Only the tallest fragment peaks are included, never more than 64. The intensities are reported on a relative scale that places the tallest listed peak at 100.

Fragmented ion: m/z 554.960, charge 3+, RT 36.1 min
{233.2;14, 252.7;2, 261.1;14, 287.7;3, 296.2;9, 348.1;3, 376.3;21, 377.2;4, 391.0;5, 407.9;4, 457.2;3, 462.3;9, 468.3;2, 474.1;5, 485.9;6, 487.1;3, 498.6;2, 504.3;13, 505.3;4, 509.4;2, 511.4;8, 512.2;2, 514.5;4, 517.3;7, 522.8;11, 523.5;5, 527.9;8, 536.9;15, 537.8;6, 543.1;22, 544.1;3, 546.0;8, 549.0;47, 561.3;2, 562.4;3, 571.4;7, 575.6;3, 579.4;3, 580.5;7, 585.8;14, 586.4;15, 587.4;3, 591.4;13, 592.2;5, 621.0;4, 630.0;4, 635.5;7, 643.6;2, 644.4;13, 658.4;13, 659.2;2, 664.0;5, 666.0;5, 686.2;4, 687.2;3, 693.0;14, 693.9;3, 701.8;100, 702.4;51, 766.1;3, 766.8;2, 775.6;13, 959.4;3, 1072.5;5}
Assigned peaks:
a(2) 233.2
b(2) 261.1
y(3) 2+ 296.2
b(3) 348.1
y(1) 376.3
y(1) M+1 377.2
y(2) 504.3
y(2) M+1 505.3
b(10) 2+ 536.9
y(7) 2+ 543.1
parent-H2O 3+ 549.0
b(6) 579.4
b(11) 2+ 580.5
y(8) 2+ 586.4
y(3) 591.4
y(3) M+1 592.2
y(9) 2+ 630.0
b(12) 2+ 644.4
y(10) 2+ 658.4
y(11)-H2O 2+ 693.0
y(11) 2+ 701.8
y(12) 2+ 775.6
b(9) 959.4
b(10) 1072.5
Proposed sequence: IFSGSSHQDLSQK[TMT6plex]
Probability: 99%
Intensity explained: 62%
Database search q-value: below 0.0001
Stretches of unproven order: H7-D9

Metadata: This one is from Homo sapiens. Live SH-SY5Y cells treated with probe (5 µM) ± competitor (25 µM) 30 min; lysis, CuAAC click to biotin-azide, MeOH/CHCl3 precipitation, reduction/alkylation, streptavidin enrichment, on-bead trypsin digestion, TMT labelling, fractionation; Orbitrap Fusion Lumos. Recorded for this sample: strain: SH-SY5Y; material: cell lysate; extract: streptavidin enrichment of probe-labelled proteins. Protease: trypsin. Instrument: Orbitrap Fusion Lumos; fragmentation: CID. Fragments were measured at unit resolution, so match them within 0.5 m/z.